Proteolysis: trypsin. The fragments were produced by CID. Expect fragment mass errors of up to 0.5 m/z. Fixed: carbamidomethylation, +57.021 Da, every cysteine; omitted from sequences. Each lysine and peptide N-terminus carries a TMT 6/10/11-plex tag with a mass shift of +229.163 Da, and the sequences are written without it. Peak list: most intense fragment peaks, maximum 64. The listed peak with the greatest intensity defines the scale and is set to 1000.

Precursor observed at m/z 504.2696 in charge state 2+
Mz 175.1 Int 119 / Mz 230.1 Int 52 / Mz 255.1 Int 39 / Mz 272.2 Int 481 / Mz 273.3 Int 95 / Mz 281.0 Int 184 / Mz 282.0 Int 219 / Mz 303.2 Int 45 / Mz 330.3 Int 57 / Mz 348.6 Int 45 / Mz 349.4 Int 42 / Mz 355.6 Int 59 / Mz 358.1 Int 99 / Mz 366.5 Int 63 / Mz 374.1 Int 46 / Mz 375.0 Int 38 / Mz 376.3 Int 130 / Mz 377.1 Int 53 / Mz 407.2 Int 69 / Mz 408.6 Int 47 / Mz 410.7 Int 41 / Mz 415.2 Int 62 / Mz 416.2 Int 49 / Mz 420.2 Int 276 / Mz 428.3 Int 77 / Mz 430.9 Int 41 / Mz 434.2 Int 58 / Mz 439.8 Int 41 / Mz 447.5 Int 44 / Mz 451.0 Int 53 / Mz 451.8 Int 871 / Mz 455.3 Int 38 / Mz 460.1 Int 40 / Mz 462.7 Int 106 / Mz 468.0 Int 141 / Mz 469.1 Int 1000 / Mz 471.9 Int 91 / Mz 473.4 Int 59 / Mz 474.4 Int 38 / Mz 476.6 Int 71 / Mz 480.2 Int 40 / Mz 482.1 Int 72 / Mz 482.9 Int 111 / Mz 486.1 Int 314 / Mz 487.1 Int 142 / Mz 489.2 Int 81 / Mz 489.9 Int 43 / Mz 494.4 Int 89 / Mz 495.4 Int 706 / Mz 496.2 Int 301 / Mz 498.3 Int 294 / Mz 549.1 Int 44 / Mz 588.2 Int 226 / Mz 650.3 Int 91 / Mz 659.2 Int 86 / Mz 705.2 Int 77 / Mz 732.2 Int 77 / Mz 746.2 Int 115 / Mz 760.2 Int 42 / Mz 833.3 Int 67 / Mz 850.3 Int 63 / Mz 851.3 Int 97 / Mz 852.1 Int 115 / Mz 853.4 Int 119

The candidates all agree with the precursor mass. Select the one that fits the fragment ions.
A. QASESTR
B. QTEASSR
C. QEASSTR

Result: B, QTEASSR.

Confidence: strong, 95%
Fragment assignments:
m/z 175.1: y1
m/z 358.1: b1
m/z 420.2: y4
m/z 495.4: precursor-H2O++
m/z 549.1: y5
m/z 588.2: b3
m/z 650.3: y6
m/z 659.2: b4
m/z 746.2: b5
m/z 833.3: b6